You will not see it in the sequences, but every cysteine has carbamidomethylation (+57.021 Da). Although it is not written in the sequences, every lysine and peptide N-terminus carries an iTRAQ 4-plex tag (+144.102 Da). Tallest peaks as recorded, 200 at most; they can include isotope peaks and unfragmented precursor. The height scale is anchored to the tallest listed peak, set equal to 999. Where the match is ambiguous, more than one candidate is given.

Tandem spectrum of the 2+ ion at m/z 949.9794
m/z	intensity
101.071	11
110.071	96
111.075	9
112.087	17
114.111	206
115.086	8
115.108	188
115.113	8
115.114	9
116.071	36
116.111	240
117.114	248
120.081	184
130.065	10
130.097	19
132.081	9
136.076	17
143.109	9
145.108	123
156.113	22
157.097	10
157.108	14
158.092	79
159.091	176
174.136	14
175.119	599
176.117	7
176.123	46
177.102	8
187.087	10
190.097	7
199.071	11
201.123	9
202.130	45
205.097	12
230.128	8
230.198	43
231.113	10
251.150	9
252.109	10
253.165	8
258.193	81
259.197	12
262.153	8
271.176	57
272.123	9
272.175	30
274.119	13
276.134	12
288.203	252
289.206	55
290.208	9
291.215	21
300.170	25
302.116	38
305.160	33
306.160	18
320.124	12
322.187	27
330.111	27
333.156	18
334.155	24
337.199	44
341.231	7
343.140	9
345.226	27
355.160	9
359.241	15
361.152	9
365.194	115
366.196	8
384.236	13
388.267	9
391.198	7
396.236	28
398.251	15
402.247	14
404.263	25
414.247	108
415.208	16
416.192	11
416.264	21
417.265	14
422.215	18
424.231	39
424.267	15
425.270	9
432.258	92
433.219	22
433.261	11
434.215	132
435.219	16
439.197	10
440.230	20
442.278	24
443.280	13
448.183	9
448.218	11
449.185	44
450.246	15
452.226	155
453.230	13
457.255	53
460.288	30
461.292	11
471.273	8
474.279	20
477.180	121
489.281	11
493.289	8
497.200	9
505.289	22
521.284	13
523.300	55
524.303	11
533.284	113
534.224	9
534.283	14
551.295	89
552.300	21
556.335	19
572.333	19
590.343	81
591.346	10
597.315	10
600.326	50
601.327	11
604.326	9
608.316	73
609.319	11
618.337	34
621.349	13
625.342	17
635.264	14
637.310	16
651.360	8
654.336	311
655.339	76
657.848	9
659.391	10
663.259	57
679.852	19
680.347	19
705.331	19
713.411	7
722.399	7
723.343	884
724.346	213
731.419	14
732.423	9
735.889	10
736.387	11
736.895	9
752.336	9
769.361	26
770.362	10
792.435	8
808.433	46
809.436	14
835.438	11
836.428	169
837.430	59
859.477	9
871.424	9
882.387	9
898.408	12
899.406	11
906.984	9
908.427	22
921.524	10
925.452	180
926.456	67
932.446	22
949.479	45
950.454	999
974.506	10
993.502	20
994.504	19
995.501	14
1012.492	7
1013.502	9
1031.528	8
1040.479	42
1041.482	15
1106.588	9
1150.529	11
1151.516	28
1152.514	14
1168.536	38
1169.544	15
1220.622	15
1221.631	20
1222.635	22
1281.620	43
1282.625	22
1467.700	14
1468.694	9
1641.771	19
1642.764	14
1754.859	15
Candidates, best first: {"LSSWLQDGVDGFQFR": 0.99}
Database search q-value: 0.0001; Protein match: Amino acid transporter heavy chain SLC3A2 (Slc3a2, P10852); Location: 228-242
Assignments: 175.119 is y1+, 322.187 is y2+, 450.246 is y3+, 597.315 is y4+, 654.336 is y5+, 769.361 is y6+, 925.452 is y8+, 1040.479 is y9+, 1168.536 is y10+, 1281.620 is y11+, 1467.700 is y12+, 1641.771 is y14+, 258.193 is b1+, 345.226 is b2+, 432.258 is b3+, 618.337 is b4+, 731.419 is b5+, 859.477 is b6+, 974.506 is b7+, 1031.528 is b8+, 157.108 is y1-H2O+, 158.092 is y1-NH3+, 305.160 is y2-NH3+, 433.219 is y3-NH3+, 637.310 is y5-NH3+, 752.336 is y6-NH3+, 908.427 is y8-NH3+, 1150.529 is y10-H2O+, 1151.516 is y10-NH3+, 414.247 is b3-H2O+, 600.326 is b4-H2O+, 713.411 is b5-H2O+, 230.198 is a1+, 404.263 is a3+, 590.343 is a4+, 272.123 is int DGV, 320.124 is int DGF, 333.156 is int GFQ, 343.140 is int SSW-H2O, 361.152 is int SSW, 448.183 is int DGFQ, 101.071 is Imm-Q, 112.087 is Imm-R-NH3, 120.081 is Imm-F, 159.091 is Imm-W, 145.108 is whole tag, 114.111 is reporter ion, 115.108 is reporter ion, 115.113 is reporter ion, 115.114 is reporter ion, 116.111 is reporter ion, 117.114 is reporter ion, 176.123 is y1+ 13C, 259.197 is b1+ 13C, 433.261 is b3+ 13C, 591.346 is a4+ 13C, 601.327 is b4-H2O+ 13C, 655.339 is y5+ 13C, 732.423 is b5+ 13C, 770.362 is y6+ 13C, 926.456 is y8+ 13C, 1041.482 is y9+ 13C, 1152.514 is y10-NH3+ 13C, 1169.544 is y10+ 13C, 1282.625 is y11+ 13C, 1468.694 is y12+ 13C, 1642.764 is y14+ 13C

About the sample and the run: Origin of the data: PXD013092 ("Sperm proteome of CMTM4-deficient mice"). In terms of species, the sample is from Mus musculus. Sample details: material: sperm; itraq mix: Cmtm4 knockout and wild type. Proteins were subjected to digestion with trypsin. Source instrument: Q Exactive.